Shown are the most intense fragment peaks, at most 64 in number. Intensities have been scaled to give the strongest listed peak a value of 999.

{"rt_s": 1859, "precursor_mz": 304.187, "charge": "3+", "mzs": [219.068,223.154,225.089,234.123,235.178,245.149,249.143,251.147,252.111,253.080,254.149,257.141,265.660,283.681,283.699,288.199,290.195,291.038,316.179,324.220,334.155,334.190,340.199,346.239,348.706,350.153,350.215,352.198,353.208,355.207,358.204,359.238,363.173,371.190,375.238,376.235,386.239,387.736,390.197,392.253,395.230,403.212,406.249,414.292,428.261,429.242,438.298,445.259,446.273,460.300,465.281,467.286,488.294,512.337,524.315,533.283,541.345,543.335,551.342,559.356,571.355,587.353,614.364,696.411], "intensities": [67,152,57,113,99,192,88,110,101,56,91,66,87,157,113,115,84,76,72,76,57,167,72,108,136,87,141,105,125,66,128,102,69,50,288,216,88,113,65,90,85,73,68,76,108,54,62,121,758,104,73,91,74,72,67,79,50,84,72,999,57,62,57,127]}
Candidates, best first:
#1 TLHLASIR, 0.99
Modified residues: none; Elemental formula: C40H71N13O11; Theoretical neutral mass: 909.5396 Da; Explained intensity: 45%; Cleavages seen: 5 of 7; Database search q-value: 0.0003; Protein: Histidine decarboxylase (CE91St7_03630, A0A076J249); Location: 174-181; Protein's organism: Phocaeicola dorei; Neutral mass: 909.539 Da
Marked peaks: 223.154 [internal LH-CO], 251.147 [internal LH], 288.199 [y2], 334.190 [b3-H2O], 340.199 [y6-NH3(2+)], 348.706 [y6(2+)], 352.198 [b3], 358.204 [y3-NH3], 375.238 [y3], 428.261 [y4-H2O], 429.242 [y4-NH3], 446.273 [y4], 465.281 [b4], 541.345 [y5-H2O], 559.356 [y5], 696.411 [y6]

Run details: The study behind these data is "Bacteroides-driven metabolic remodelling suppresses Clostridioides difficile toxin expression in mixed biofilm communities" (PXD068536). Source species: Phocaeicola dorei CL02T00C15. Recorded for this sample: strain: CL02T00C15; medium: SAB+ broth. The protein sample was treated with trypsin for digestion. The measurements were made on timsTOF Pro.